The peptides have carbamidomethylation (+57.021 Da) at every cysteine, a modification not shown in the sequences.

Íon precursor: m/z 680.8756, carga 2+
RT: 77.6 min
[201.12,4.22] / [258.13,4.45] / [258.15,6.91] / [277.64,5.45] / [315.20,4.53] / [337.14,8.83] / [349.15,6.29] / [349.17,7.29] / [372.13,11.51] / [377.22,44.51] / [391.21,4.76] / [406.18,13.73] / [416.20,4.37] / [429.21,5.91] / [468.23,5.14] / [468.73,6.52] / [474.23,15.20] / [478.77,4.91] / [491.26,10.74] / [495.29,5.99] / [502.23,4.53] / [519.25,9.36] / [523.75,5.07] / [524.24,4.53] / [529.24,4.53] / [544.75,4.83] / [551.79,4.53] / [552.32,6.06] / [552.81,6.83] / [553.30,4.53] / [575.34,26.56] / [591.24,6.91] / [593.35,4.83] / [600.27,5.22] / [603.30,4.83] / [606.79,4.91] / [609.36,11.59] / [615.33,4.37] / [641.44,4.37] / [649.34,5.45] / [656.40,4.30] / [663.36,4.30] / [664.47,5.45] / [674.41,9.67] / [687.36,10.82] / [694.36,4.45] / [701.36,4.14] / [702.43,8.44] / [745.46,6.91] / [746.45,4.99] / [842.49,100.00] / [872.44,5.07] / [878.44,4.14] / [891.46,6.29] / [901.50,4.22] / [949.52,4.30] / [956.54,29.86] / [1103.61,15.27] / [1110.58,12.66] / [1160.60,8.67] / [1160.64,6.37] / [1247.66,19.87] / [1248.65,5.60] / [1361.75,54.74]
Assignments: 349.17 = y3 +DSK, 575.34 = y5 +LL, 674.41 = y6 +V, 745.46 = y7 +A, 842.49 = y8 +P, 956.54 = y9 +N, 478.77 = y9(2+), 1103.61 = y10 +F, 552.32 = y10(2+), 1160.64 = y11 +G, 1247.66 = y12 +S, 201.12 = b2 +IS, 258.15 = b3 +G, 519.25 = b5 +FN, 687.36 = b7 +PA, 656.40 = y6-18, 615.33 = y12-18(2+), 502.23 = b5-17, 1110.58 = b11-17, 491.26 = a5, 416.20 = int(GFNP), 609.36 = int(PAVLLD), 552.81 = y10(2+) isotope
Candidates:
1. ISGFNPAVLLDSK | 99%
Modified residues: none
Molecular formula: C62H101N15O19
Error: -2.3 ppm
Backbone bonds with an ion: 9 of 12
Precursor neutral mass: 1359.737 Da

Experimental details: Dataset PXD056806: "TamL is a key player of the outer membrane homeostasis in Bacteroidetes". The origin of the sample is Flavobacterium johnsoniae. Digest: trypsin. The instrument used was timsTOF Pro.